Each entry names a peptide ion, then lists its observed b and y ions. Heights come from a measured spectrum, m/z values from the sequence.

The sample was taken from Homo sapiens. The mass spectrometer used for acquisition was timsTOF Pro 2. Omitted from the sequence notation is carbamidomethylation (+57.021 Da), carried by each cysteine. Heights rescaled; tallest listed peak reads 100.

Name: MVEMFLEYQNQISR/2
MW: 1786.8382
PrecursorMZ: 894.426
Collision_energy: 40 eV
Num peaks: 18
231.12 100 b2
360.16 36 b3
375.24 49 y3
491.20 52 b4
503.29 43 y4
617.34 28 y5
638.27 57 b5
745.40 69 y6
751.35 48 b6
880.39 43 b7
908.46 91 y7
1037.50 65 y8
1043.46 78 b8
1150.59 42 y9
1171.52 17 b9
1297.65 34 y10
1428.69 31 y11
1557.74 8 y12

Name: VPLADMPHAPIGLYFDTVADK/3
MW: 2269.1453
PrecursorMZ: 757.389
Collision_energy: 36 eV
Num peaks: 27
262.14 61 y2
310.21 100 b3
333.18 52 y3
431.22 74 b8 2+
466.74 69 b9 2+
496.28 22 b5
533.29 39 y5
571.80 93 b11 2+
600.32 81 b12 2+
627.32 60 b6
669.85 79 y12 2+
705.37 46 y13 2+
724.37 83 b7
738.39 78 b14 2+
795.39 61 y7
861.43 25 b8
869.44 74 b16 2+
887.95 57 y16 2+
919.96 48 b17 2+
932.47 39 b9
958.45 60 y8
980.98 59 y18 2+
1037.52 55 y19 2+
1062.53 53 b20 2+
1086.05 48 y20 2+
1241.64 17 y11
1338.69 52 y12

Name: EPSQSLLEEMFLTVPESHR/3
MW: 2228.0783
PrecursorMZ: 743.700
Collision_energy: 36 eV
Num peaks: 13
313.16 100 y5 2+
399.21 99 y3
543.29 35 y9 2+
625.31 89 y5
724.37 68 y6
755.39 55 b7
825.42 65 y7
884.44 30 b8
938.51 79 y8
1013.48 60 b9
1085.57 35 y9
1144.52 99 b10
1216.61 15 y10

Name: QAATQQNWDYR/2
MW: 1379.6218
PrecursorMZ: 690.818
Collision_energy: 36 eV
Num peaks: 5
338.18 16 y2
453.21 76 y3
639.29 100 y4
753.33 33 y5
1009.45 91 y7

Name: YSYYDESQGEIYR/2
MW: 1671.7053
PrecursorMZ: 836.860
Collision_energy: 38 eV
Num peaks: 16
338.18 56 y2
414.17 58 b3
451.27 45 y3
580.31 26 y4
637.33 53 y5
692.26 36 b5
765.39 49 y6
852.42 96 y7
908.33 24 b7
981.46 39 y8
1036.39 22 b8
1096.49 100 y9
1259.55 62 y10
1335.54 28 b11
1422.62 7 y11
1509.65 7 y12

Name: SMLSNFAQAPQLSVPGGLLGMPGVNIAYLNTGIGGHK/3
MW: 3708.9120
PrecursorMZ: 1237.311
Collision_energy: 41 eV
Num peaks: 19
284.17 77 y2
565.80 100 y11 2+
669.37 71 y7
680.31 61 b6
751.34 27 b7
783.41 22 y8
805.94 47 y16 2+
879.40 21 b8
896.49 17 y9
950.44 19 b9
1059.56 43 y10
1118.60 27 y23 2+
1211.65 47 y25 2+
1243.68 17 y12
1268.19 61 y26 2+
1375.67 20 b13
1474.74 45 b14
1480.29 15 y30 2+
1589.35 36 y32 2+

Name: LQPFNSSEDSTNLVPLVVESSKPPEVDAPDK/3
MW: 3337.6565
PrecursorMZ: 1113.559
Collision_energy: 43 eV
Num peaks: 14
430.23 59 y4
687.35 100 b6
774.38 20 b7
870.42 56 y8
903.98 20 y17 2+
953.51 28 y18 2+
967.47 55 y9
1117.60 84 y21 2+
1218.63 51 y23 2+
1283.66 45 b24 2+
1320.57 51 b12
1370.18 99 y26 2+
1532.72 48 b14
1549.26 33 y29 2+

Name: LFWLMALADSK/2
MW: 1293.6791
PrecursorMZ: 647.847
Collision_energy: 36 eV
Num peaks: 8
349.17 74 y3
420.21 79 y4
447.24 91 b3
533.29 29 y5
604.33 64 y6
735.37 100 y7
848.45 95 y8
1034.53 95 y9

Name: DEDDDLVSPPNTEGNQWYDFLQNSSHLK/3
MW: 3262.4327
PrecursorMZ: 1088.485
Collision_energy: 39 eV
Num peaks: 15
475.13 44 b4
484.29 28 y4
590.16 67 b5
594.80 70 y10 2+
703.24 63 b6
769.38 34 y12 2+
802.31 39 b7
813.42 31 y7
889.34 37 b8
890.43 40 y14 2+
926.51 38 y8
1188.06 100 y20 2+
1188.60 66 y10
1231.57 47 y21 2+
1281.11 42 y22 2+

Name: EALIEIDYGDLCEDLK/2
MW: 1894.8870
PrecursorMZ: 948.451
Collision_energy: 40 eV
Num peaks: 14
201.09 100 b2
314.17 79 b3
427.26 49 b4
556.30 50 b5
664.30 30 y5
669.38 55 b6
777.38 60 y6
784.41 59 b7
947.47 56 b8
949.43 100 y8
1112.49 49 y9
1227.52 9 y10
1340.60 21 y11
1469.65 90 y12

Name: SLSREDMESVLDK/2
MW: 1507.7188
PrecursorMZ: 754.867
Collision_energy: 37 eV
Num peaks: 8
375.22 42 y3
561.32 73 y5
688.33 100 b6
819.37 65 b7
948.41 67 b8
1035.44 27 b9
1134.51 31 b10
1247.59 56 b11

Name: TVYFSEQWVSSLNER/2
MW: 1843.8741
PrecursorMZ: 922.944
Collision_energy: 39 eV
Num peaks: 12
364.19 82 b3
418.20 72 y3
531.29 46 y4
618.32 73 y5
705.35 100 y6
804.42 95 y7
990.50 51 y8
1041.47 34 b8
1118.56 12 y9
1140.54 59 b9
1247.60 55 y10
1334.63 33 y11